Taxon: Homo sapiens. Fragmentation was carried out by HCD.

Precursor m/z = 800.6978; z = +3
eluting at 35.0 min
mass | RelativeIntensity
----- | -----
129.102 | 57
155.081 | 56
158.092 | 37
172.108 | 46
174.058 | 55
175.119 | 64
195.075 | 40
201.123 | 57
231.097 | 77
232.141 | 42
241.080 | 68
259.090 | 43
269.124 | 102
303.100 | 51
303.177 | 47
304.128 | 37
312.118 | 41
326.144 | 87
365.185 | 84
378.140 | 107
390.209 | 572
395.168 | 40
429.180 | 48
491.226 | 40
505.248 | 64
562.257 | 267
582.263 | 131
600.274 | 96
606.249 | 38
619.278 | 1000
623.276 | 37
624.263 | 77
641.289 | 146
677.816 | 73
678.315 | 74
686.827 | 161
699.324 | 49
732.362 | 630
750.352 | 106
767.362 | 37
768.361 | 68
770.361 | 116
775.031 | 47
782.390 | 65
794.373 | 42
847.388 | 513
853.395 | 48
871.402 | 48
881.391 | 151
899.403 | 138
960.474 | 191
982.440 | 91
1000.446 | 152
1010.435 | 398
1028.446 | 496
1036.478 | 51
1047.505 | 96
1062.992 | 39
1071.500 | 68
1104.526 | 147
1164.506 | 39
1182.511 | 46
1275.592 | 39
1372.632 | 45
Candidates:
1) EEAGGRPAMEPGNGSLDLGGDSAGR - secure, 99%
PTMs: none
Chemical formula: C95H154N32O39S
Calculated monoisotopic mass: 2399.0772 Da
Share of listed intensity explained: 82%
Bonds covered: 18 of 24
Protein match: Heterogeneous nuclear ribonucleoprotein U (HNRNPU, Q00839)
Measured neutral mass: 2399.072 Da
Order not fixed by the main ion series: A3-R6, P7-A8, G20-D21
Fragment matches: [(175.119, "y1+"), (232.141, "y2+"), (303.177, "y3+"), (390.209, "y4+"), (562.257, "y6+"), (619.278, "y7+"), (732.362, "y8+"), (847.388, "y9+"), (960.474, "y10+"), (1047.505, "y11+"), (1104.526, "y12+"), (1275.592, "y14+"), (1372.632, "y15+"), (686.827, "y15++"), (1071.500, "y23++"), (259.090, "b2+"), (600.274, "b6+"), (768.361, "b8+"), (899.403, "b9+"), (1028.446, "b10+"), (1182.511, "b12+"), (158.092, "y1-NH3+"), (677.816, "y15-H2O++"), (678.315, "y15-NH3++"), (1062.992, "y23-NH3++"), (241.080, "b2-H2O+"), (312.118, "b3-H2O+"), (582.263, "b6-H2O+"), (750.352, "b8-H2O+"), (881.391, "b9-H2O+"), (1010.435, "b10-H2O+"), (1164.506, "b12-H2O+"), (231.097, "a2+"), (871.402, "a9+"), (1000.446, "a10+"), (155.081, "internal PG"), (201.123, "internal SL"), (269.124, "internal PGN"), (326.144, "internal PGNG"), (429.180, "internal PAME")]